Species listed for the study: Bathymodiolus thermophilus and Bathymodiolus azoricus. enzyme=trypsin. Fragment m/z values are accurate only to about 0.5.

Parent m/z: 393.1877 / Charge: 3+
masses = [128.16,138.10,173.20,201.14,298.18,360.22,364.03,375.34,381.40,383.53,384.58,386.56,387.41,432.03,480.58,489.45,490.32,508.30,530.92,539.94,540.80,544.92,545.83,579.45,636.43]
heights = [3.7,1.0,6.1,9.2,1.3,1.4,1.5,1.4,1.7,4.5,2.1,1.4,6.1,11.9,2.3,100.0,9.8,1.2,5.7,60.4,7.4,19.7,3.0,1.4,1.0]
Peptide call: VTDGAGHEYTK
ID confidence: 90%
Mods: none
Molecular formula: C50H76N14O19
Theoretical neutral mass: 1176.5411 Da
Bond coverage: 3 of 10
Residues the ladder does not order: G4-K11
Interpreted peaks:
173.20  a(2)
201.14  b(2)
387.41  parent-H2O^3+
432.03  y(8)^2+
489.45  y(9)^2+
530.92  y(10)-H2O^2+
539.94  y(10)^2+